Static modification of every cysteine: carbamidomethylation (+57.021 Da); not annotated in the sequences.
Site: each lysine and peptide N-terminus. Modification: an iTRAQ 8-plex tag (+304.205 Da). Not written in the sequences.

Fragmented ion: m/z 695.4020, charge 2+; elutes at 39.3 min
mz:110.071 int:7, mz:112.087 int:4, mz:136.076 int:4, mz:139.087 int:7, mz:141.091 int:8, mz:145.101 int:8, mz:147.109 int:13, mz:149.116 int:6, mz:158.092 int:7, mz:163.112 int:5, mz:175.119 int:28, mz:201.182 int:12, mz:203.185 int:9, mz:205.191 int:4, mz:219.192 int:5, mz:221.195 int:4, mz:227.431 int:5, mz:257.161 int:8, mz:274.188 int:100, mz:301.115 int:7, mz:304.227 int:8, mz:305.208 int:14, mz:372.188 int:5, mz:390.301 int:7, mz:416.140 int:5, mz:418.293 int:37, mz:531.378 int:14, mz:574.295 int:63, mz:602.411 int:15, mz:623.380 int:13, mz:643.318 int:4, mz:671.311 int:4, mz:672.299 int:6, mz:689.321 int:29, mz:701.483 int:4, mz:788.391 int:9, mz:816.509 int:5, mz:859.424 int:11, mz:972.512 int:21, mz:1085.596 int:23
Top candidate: ILAVN(deam)GQDVR
Confidence in the match: high
Alternative assignments: -
Theoretical neutral mass: 1388.7930 Da; Mass error: -2.6 ppm; Bonds covered: 7 of 9; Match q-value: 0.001; Source protein: Protein scribble homolog (SCRIB, A0A452F8T4)
Identified fragments:
mz:110.071 int:7 ?, mz:112.087 int:4 imm(R-17), mz:136.076 int:4 ?, mz:139.087 int:7 ?, mz:141.091 int:8 ?, mz:145.101 int:8 ?, mz:147.109 int:13 ?, mz:149.116 int:6 ?, mz:158.092 int:7 y1-17, mz:163.112 int:5 ?, mz:175.119 int:28 y1, mz:201.182 int:12 ?, mz:203.185 int:9 ?, mz:205.191 int:4 ?, mz:219.192 int:5 ?, mz:221.195 int:4 ?, mz:227.431 int:5 ?, mz:257.161 int:8 y2-17, mz:274.188 int:100 y2, mz:301.115 int:7 N(deam)GQ internal, mz:304.227 int:8 ?, mz:305.208 int:14 ?, mz:372.188 int:5 y3-17, mz:390.301 int:7 a1, mz:416.140 int:5 N(deam)GQD internal, mz:418.293 int:37 b1, mz:531.378 int:14 b2, mz:574.295 int:63 y5, mz:602.411 int:15 b3, mz:623.380 int:13 ?, mz:643.318 int:4 ?, mz:671.311 int:4 y6-18, mz:672.299 int:6 y6-17, mz:689.321 int:29 y6, mz:701.483 int:4 b4, mz:788.391 int:9 y7, mz:816.509 int:5 b5, mz:859.424 int:11 y8, mz:972.512 int:21 y9, mz:1085.596 int:23 ?

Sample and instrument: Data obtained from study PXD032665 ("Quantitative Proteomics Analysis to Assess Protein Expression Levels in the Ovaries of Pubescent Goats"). Species of origin: Capra hircus. Conditions of this sample: strain: Anhui white goat; material: ovary; itraq mix: prepubertal and pubertal ovaries. Enzyme used for proteolysis: trypsin. Data acquired on Q Exactive HF.